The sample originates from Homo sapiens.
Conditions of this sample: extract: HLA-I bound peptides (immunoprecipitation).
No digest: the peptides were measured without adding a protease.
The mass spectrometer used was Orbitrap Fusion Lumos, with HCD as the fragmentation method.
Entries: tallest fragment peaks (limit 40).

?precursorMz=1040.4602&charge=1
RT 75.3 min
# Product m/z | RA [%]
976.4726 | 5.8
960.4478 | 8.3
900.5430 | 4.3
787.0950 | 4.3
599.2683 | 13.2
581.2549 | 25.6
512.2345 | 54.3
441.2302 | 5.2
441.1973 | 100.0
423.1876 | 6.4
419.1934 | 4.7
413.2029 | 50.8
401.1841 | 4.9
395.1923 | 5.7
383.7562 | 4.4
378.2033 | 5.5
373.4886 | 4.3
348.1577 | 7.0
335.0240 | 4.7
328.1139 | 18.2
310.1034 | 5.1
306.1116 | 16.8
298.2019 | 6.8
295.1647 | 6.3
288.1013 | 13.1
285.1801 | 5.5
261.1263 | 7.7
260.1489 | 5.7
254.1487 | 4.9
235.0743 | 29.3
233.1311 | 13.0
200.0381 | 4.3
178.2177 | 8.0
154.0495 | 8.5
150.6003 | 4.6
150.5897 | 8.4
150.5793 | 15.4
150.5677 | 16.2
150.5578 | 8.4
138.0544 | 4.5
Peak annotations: 441.1973 b4 | 512.2345 b5 | 413.2029 a4 | 235.0743 int. SM(+15.99) | 581.2549 b6-H2O | 328.1139 b3 | 306.1116 int. ASM(+15.99) | 599.2683 b6 | 288.1013 int. ASM(+15.99)-H2O | 233.1311 int. M(+15.99)L-CO | 261.1263 int. M(+15.99)L | 348.1577 int. SM(+15.99)L | 423.1876 b4-H2O | 295.1647 y2 | 378.2033 y3-CH4SO | 419.1934 int. IASM(+15.99)
Proposed sequence: (-17.03)-QSEIASM(+15.99)LY
Probability: 0.99
Calculated mass: 1039.4532 Da
Precursor mass error: -0.3 ppm
Matched intensity: 70%
Backbone bonds with an ion: 5 of 8
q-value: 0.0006
Protein match: KN motif and ankyrin repeat domain-containing protein 2 (KANK2, Q63ZY3)
Observed mass: 1039.453 Da